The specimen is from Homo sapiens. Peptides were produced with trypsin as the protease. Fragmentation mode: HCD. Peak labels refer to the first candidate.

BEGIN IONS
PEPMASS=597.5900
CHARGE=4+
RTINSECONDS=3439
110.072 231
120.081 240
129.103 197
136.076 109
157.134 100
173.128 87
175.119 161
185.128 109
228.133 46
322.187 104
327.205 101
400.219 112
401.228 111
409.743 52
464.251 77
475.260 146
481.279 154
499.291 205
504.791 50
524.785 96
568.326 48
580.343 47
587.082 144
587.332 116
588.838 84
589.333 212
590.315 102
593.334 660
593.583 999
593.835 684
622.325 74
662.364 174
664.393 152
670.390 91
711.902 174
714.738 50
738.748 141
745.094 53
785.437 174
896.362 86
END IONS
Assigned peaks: y(1) +R at 175.119, y(4) +QTA at 475.260, y(5) +F at 622.325, y(9) 2+ at 524.785, y(10) 2+ +K at 588.838, y(11) 2+ +F at 662.364, y(12) 2+ +V at 711.902, y(13) 2+ +F at 785.437, b(5) at 568.326, b(7) 2+ +LH at 409.743, b(11) 2+ at 670.390, b(13) 3+ +VG at 499.291, b(15) 3+ +NR at 589.333, b(18) 3+ +FQT at 714.738, b(6)-NH3 at 664.393, b(7)-NH3 2+ at 401.228, precursor-NH3 4+ at 593.334, int(AL-CO) at 157.134, int(AL) at 185.128, int(ALH) at 322.187, immonium H at 110.072, immonium F at 120.081, precursor-NH3 4+ isotope at 593.583, precursor-NH3 4+ 2nd isotope at 593.835
Candidate: (ac)-AARRALHFVFKVGNRFQTAR
Estimated confidence: firm, 99%
Monoisotopic mass: 2386.3247 Da; Matched intensity: 76%; Species: Homo sapiens; Neutral mass: 2386.331 Da; Residues whose order the peaks leave open: A1-A5, L6-H7, V12-G13, N14-R15, Q17-T18